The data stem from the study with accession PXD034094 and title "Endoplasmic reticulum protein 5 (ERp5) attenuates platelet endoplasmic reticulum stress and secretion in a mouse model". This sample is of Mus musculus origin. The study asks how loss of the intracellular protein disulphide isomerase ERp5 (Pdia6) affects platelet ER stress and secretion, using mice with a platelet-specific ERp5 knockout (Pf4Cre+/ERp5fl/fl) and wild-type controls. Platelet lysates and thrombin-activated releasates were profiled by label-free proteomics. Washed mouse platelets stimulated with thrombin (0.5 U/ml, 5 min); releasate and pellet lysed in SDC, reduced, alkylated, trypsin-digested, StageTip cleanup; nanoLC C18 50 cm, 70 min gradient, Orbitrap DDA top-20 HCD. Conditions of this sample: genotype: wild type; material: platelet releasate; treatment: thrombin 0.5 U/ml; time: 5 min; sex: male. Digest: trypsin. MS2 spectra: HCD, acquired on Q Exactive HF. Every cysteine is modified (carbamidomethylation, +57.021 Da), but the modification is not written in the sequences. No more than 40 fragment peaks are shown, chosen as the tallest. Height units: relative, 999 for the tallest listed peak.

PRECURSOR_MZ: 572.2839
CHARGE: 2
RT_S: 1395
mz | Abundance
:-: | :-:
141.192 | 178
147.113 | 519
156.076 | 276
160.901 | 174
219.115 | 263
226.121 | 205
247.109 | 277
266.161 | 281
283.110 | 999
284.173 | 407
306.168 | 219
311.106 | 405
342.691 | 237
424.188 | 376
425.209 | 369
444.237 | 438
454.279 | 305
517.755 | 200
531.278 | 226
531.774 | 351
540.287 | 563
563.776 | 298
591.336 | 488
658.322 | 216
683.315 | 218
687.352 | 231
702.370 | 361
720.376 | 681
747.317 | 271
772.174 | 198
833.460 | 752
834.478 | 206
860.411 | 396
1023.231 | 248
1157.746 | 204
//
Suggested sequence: M(ox)YIEHGIHK
Confidence in the match: very strong
Formula: C51H78N14O14S; Calculated mass: 1142.5543 Da; Mass error: -0.9 ppm; Explained intensity: 63%; Backbone bonds with an ion: 7 of 8; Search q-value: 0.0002; Protein: Interleukin-1 receptor accessory protein (Il1rap, Q61730); Taxon: Mus musculus; Precursor neutral mass: 1142.553 Da
Annotation:
147.113	y(1)
284.173	y(2)
454.279	y(4)
591.336	y(5)
720.376	y(6)
833.460	y(7)
311.106	b(2)
424.188	b(3)
747.317	b(6)
860.411	b(7)
266.161	y(2)-18
702.370	y(6)-18
247.109	b(2)-64
683.315	b(6)-64
283.110	a(2)
540.287	parent-64^2
563.776	parent-17^2